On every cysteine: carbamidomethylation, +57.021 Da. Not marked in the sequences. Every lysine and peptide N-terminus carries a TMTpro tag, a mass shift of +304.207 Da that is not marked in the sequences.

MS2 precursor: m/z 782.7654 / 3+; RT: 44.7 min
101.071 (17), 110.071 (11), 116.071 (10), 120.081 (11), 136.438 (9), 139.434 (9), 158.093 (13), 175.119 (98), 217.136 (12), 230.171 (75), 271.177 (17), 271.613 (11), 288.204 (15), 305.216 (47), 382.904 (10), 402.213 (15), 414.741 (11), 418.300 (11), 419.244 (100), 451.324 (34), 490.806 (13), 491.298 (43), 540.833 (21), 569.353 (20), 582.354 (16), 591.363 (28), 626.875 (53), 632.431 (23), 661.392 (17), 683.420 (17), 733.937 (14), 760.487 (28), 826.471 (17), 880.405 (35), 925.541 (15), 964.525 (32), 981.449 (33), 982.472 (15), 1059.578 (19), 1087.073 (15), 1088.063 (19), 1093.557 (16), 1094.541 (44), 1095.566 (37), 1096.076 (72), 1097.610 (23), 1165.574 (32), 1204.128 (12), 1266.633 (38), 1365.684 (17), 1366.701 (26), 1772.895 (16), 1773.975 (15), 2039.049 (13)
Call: DKEVTALTSQMDMLR [secure]
PTMs: only the fixed ones
Calculated monoisotopic mass: 2345.2580 Da
Precursor mass error: +7.0 ppm
Cleavages seen: 9 of 14
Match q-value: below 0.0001
Neutral mass: 2345.274 Da
Stretches of unproven order: D1-E3, S9-D12
What each peak is:
101.071 17 immonium Q
110.071 11 ?
116.071 10 ?
120.081 11 ?
136.438 9 ?
139.434 9 ?
158.093 13 y1-NH3
175.119 98 y1
217.136 12 ?
230.171 75 ?
271.177 17 y2-NH3
271.613 11 ?
288.204 15 y2
305.216 47 whole tag
382.904 10 ?
402.213 15 y3-NH3
414.741 11 ?
418.300 11 ?
419.244 100 y3
451.324 34 ?
490.806 13 ?
491.298 43 b3 2+
540.833 21 b4 2+
569.353 20 ?
582.354 16 b5-H2O 2+
591.363 28 b5 2+
626.875 53 b6 2+
632.431 23 ?
661.392 17 ?
683.420 17 b7 2+
733.937 14 b8 2+
760.487 28 ?
826.471 17 ?
880.405 35 y7
925.541 15 ?
964.525 32 b12 2+
981.449 33 y8
982.472 15 ?
1059.578 19 ?
1087.073 15 ?
1088.063 19 ?
1093.557 16 ?
1094.541 44 y9
1095.566 37 ?
1096.076 72 ?
1097.610 23 ?
1165.574 32 y10
1204.128 12 ?
1266.633 38 y11
1365.684 17 y12
1366.701 26 ?
1772.895 16 ?
1773.975 15 ?
2039.049 13 ?

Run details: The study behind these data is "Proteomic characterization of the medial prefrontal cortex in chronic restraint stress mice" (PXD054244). The sample was sourced from Mus musculus. Sample details: material: medial prefrontal cortex. enzyme=trypsin. MS instrument: Orbitrap Fusion Lumos.